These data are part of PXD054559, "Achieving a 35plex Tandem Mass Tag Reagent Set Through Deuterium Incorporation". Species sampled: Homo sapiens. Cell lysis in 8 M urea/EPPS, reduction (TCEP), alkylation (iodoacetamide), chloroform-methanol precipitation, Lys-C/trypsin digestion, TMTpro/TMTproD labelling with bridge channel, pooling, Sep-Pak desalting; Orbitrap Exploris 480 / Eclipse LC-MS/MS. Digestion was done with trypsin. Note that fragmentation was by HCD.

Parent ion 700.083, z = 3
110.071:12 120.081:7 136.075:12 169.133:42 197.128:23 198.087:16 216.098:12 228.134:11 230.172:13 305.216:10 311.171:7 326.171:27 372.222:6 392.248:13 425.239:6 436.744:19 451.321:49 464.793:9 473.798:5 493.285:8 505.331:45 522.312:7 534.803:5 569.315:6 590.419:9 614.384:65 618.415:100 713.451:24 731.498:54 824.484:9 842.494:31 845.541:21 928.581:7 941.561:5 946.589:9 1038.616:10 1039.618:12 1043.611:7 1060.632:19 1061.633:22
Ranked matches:
  (tmtpro)-SLIINTNPVEVYK(tmtpro) 99%
PTMs: a TMTpro tag on the N-terminus and a TMTpro tag on K13
Monoisotopic mass: 2097.2331 Da
Explained intensity: 88%
Bond coverage: 12 of 12
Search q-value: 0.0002
Source protein: Ras GTPase-activating-like protein IQGAP2 (IQGAP2, Q13576)
Residues: 997-1009
Precursor neutral mass: 2097.227 Da
Ion assignments:
mz,ion
618.42,b3+
614.38,y2+
731.50,b4+
451.32,y1+
505.33,b2+
169.13,int(PV-CO)
842.49,y4+
326.17,int(PVE)
713.45,y3+
197.13,int(PV)
1061.63,b7+ 13C
845.54,b5+
1060.63,b7+
198.09,int(NT-H2O)
392.25,b1+
216.10,int(NT)
1039.62,y6+ 13C
136.08,immonium Y
228.13,int(IN)
305.22,cleaved tag
1038.62,y6+
824.48,y4-H2O+
946.59,b6+
590.42,a3+
1043.61,b7-NH3+
311.17,int(NPV)
928.58,b6-H2O+
425.24,int(PVEV)
941.56,y5+